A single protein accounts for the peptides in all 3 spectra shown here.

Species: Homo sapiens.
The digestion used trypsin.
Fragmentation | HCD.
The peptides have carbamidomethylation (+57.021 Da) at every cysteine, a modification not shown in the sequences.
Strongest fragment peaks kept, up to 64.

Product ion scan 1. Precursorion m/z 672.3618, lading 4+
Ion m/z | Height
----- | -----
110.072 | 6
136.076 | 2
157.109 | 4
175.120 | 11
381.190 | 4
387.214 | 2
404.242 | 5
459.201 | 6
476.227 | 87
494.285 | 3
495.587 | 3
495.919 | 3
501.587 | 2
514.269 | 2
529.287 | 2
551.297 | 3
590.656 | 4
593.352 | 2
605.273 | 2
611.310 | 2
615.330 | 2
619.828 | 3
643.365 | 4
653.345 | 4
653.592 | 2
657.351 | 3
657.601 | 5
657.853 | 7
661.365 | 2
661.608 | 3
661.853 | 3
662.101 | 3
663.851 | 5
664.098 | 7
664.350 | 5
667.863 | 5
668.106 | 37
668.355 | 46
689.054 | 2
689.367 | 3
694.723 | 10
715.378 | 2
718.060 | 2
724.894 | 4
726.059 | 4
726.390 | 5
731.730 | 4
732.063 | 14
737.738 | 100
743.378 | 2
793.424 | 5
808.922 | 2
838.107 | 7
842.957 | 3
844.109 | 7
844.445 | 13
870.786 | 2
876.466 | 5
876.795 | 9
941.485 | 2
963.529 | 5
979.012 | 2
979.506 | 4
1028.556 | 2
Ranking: {"RFGDERGAIVHYTILNNHVYRR": "very strong"}
Annotated peaks: 175.120 [y(1)], 494.285 [y(3)], 593.352 [y(4)], 643.365 [y(10)++], 724.894 [y(11)++], 793.424 [y(12)++], 529.287 [y(12)+++], 842.957 [y(13)++], 963.529 [y(16)++], 694.723 [y(17)+++], 737.738 [y(18)+++], 844.109 [y(21)+++], 476.227 [b(4)], 605.273 [b(5)], 381.190 [b(6)++], 551.297 [b(10)++], 619.828 [b(11)++], 501.587 [b(13)+++], 979.012 [b(17)++], 838.107 [b(21)+++], 157.109 [y(1)-H2O], 459.201 [b(4)-NH3], 611.310 [b(11)-NH3++], 667.863 [p-H2O++++], 668.106 [p-NH3++++], 110.072 [immonium H], 136.076 [immonium Y], 668.355 [p-NH3++++ 13C], 844.445 [y(21)+++ 13C], 979.506 [b(17)++ 13C]

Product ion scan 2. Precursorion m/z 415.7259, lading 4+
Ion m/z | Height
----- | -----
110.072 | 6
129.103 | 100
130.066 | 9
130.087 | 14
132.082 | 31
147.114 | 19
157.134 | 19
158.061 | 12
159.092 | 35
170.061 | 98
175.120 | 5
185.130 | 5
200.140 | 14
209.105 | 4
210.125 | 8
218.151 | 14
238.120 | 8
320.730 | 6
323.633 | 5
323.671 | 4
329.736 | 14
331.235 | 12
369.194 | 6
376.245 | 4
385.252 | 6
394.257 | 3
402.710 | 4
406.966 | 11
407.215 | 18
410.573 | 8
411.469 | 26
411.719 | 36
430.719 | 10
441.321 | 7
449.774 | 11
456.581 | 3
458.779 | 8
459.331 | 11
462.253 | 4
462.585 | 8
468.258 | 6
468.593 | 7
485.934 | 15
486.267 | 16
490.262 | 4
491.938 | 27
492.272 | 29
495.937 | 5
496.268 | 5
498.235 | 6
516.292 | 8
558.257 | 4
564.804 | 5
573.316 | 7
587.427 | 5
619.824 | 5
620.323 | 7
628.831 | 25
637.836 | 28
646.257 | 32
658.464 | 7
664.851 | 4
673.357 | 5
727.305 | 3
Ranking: {"WAKENDEEAKKIAK": "very strong"}
Annotated peaks: 147.114 [y(1)], 218.151 [y(2)], 331.235 [y(3)], 459.331 [y(4)], 587.427 [y(5)], 658.464 [y(6)], 329.736 [y(6)++], 394.257 [y(7)++], 458.779 [y(8)++], 516.292 [y(9)++], 573.316 [y(10)++], 637.836 [y(11)++], 468.258 [y(12)+++], 491.938 [y(13)+++], 129.103 [y(1)-H2O], 130.087 [y(1)-NH3], 200.140 [y(2)-H2O], 441.321 [y(4)-H2O], 385.252 [y(7)-H2O++], 449.774 [y(8)-H2O++], 564.804 [y(10)-NH3++], 628.831 [y(11)-H2O++], 369.194 [b(3)-NH3], 498.235 [b(4)-NH3], 727.305 [b(6)-NH3], 411.469 [p-NH3++++], 159.092 [immonium W], 411.719 [p-NH3++++ 13C], 468.593 [y(12)+++ 13C], 492.272 [y(13)+++ 13C]

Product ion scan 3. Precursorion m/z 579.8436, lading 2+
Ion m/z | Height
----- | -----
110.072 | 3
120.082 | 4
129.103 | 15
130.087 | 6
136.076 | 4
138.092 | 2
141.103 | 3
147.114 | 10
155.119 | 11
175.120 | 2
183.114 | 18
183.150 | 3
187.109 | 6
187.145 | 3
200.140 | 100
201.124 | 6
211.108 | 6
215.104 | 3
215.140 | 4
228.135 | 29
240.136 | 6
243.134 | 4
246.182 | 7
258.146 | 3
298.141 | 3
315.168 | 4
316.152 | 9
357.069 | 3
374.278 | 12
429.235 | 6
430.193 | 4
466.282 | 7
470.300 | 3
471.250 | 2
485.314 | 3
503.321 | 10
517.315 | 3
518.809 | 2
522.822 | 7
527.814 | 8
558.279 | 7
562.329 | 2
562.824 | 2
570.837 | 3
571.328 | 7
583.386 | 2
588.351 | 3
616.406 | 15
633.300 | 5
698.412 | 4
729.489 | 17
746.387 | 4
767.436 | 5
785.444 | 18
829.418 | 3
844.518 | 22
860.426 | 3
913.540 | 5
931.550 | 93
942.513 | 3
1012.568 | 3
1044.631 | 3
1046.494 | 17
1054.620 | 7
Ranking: {"NLSDLLEKVK": "very strong"}
Annotated peaks: 147.114 [y(1)], 246.182 [y(2)], 374.278 [y(3)], 503.321 [y(4)], 616.406 [y(5)], 729.489 [y(6)], 844.518 [y(7)], 931.550 [y(8)], 466.282 [y(8)++], 1044.631 [y(9)], 522.822 [y(9)++], 228.135 [b(2)], 315.168 [b(3)], 430.193 [b(4)], 1012.568 [b(9)], 129.103 [y(1)-H2O], 130.087 [y(1)-NH3], 485.314 [y(4)-H2O], 913.540 [y(8)-H2O], 211.108 [b(2)-NH3], 298.141 [b(3)-NH3], 200.140 [a(2)], 570.837 [p-H2O++], 571.328 [p-NH3++], 183.114 [int LS-H2O], 201.124 [int LS], 215.140 [int LE-CO], 240.136 [int EK-H2O], 243.134 [int LE], 258.146 [int EK], 316.152 [int LSD], 429.235 [int LSDL], 470.300 [int LEKV], 471.250 [int DLLE]

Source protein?
Protein O-glucosyltransferase 3 (POGLUT3, Q7Z4H8).

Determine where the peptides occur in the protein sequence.
RFGDERGAIVHYTILNNHVYRR (185-206), NLSDLLEKVK (419-428), WAKENDEEAKKIAK (429-442).

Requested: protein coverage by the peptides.
Coverage = 46/507 residues = 9%.